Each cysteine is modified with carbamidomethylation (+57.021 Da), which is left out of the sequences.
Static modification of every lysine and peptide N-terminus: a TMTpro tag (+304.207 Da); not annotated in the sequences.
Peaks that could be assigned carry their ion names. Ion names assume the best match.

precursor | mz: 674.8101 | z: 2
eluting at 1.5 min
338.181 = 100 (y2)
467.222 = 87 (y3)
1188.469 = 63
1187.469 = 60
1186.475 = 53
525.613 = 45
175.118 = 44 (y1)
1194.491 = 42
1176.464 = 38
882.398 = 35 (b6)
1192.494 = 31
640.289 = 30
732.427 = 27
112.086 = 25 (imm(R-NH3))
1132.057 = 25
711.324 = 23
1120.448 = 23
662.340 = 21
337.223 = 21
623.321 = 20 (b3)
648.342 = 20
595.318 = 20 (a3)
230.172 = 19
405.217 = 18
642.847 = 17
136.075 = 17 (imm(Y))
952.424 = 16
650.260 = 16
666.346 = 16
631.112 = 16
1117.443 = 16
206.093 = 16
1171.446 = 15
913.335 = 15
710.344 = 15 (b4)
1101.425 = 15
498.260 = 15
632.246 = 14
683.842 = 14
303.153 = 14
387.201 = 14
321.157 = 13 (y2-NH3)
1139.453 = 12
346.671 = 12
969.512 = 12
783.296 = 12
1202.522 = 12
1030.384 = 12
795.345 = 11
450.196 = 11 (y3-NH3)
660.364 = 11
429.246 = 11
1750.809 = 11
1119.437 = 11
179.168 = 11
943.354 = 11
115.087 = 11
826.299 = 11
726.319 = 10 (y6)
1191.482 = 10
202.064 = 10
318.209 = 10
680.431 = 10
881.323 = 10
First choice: ASCSGDEYR (98%)
Formula: C48[13C]7H86N14[15N]2O21S; Share of listed intensity explained: 28%; Backbone bonds with an ion: 5 of 8; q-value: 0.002; Protein: Phosphoacetylglucosamine mutase (PGM3, O95394); Observed mass: 1347.606 Da; Termini: one end was not made by the enzyme

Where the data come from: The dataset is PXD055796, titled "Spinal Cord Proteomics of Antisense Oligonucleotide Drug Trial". Taxon: Homo sapiens. Conditions of this sample: run type: fraction series; material: spinal cord tissue; extract: high-pH reversed-phase peptide fraction; fraction: 28. Enzyme used for proteolysis: trypsin. MS2 spectra: HCD, acquired on Orbitrap Astral.